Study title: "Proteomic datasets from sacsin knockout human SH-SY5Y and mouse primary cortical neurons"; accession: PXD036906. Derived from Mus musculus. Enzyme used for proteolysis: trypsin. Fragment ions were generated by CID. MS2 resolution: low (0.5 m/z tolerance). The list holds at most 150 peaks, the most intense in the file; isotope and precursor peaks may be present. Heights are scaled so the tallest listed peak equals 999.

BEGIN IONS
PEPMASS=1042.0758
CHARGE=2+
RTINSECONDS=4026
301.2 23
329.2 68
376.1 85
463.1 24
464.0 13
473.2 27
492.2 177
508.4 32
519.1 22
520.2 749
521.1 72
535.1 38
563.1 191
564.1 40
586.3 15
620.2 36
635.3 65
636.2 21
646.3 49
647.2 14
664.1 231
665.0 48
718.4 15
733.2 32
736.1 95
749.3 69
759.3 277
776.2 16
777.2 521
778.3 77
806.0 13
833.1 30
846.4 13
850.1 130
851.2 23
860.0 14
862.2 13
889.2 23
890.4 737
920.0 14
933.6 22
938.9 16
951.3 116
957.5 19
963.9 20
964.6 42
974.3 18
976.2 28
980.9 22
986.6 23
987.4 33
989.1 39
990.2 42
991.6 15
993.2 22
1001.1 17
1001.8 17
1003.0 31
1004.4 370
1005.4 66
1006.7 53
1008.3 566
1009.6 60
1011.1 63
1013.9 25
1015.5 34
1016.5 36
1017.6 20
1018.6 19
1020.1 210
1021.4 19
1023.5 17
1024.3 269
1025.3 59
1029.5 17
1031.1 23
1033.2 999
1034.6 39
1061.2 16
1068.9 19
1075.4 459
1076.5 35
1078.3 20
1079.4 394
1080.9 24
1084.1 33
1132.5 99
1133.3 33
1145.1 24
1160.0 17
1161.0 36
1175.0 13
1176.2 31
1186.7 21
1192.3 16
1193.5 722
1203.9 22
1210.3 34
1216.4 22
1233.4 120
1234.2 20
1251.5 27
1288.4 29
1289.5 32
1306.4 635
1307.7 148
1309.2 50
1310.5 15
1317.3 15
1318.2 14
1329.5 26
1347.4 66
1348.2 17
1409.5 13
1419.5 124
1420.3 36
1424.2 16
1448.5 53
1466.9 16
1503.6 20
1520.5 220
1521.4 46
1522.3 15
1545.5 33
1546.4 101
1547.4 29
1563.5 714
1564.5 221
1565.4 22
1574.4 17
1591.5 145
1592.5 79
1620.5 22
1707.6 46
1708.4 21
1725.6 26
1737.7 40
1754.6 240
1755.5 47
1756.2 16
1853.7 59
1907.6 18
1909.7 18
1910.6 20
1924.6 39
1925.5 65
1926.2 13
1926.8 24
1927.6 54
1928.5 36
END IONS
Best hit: [TMT6plex]-VYATILNAGTNTDGSK[TMT6plex] - 99%
Modifications: a TMT 6/10/11-plex tag on the N-terminus and a TMT 6/10/11-plex tag on K16; Chemical formula: C85[13C]8H153N21[15N]2O30; Precursor mass error: +0.4 ppm; Matched intensity: 79%; Organism: Mus musculus; Precursor neutral mass: 2082.137 Da; Residues whose order the peaks leave open: none
Ions assigned: 1033.2 (prec-H2O 2+) | 520.2 (y3) | 890.4 (b6) | 1193.5 (y10) | 1563.5 (b13) | 1306.4 (y11) | 1008.3 (y8) | 777.2 (b5) | 1075.4 (b8) | 1079.4 (y9) | 1004.4 (b7) | 759.3 (b5-H2O) | 1754.6 (y15) | 664.1 (b4) | 1564.5 (b13 isotope) | 1520.5 (y13) | 563.1 (b3) | 492.2 (b2) | 1591.5 (y14) | 850.1 (y6) | 1419.5 (y12) | 1233.4 (b10) | 951.3 (y7) | 1546.4 (b13-NH3) | 1132.5 (b9) | 736.1 (y5) | 376.1 (y1) | 1592.5 (y14 isotope) | 778.3 (b5 isotope) | 521.1 (y3 isotope) | 749.3 (a5) | 1005.4 (b7 isotope) | 1347.4 (b11) | 635.3 (y4) | 1448.5 (b12) | 646.3 (b4-H2O) | 665.0 (b4 isotope) | 1755.5 (y15 isotope) | 1707.6 (b15) | 1521.4 (y13 isotope) | 990.2 (y8-H2O) | 564.1 (b3 isotope) | 1737.7 (y15-NH3) | 535.1 (a3) | 1076.5 (b8 isotope) | 1545.5 (b13-H2O) | 987.4 (b7-NH3) | 1133.3 (b9 isotope) | 1289.5 (y11-NH3) | 833.1 (y6-NH3) | 1288.4 (y11-H2O) | 1547.4 (b13-NH3 isotope) | 1329.5 (b11-H2O) | 463.1 (y2) | 851.2 (y6 isotope) | 1620.5 (b14) | 1216.4 (b10-NH3) | 1503.6 (y13-NH3) | 647.2 (b4-H2O isotope)